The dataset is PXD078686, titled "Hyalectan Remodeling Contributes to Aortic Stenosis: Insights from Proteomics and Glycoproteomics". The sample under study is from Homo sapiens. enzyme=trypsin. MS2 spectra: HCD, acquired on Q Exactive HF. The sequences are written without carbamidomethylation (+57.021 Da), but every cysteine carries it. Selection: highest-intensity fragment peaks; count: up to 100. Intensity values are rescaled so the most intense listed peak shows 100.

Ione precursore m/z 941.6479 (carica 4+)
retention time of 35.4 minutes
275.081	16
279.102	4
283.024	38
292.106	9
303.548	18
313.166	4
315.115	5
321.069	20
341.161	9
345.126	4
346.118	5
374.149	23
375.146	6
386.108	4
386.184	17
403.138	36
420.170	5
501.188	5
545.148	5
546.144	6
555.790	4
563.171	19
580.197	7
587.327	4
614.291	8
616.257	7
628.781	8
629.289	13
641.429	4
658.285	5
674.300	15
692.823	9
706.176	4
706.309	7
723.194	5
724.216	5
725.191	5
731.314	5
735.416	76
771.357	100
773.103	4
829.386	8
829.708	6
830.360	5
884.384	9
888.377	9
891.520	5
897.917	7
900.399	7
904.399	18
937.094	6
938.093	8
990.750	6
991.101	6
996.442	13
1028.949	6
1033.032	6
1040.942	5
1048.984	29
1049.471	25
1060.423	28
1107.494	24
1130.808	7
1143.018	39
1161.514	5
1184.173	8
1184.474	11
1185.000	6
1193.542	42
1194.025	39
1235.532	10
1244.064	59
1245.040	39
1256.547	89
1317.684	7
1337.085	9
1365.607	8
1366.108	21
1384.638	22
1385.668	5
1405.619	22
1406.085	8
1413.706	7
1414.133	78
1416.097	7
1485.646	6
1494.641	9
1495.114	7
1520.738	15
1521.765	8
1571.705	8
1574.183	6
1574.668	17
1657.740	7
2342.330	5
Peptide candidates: no peptide assigned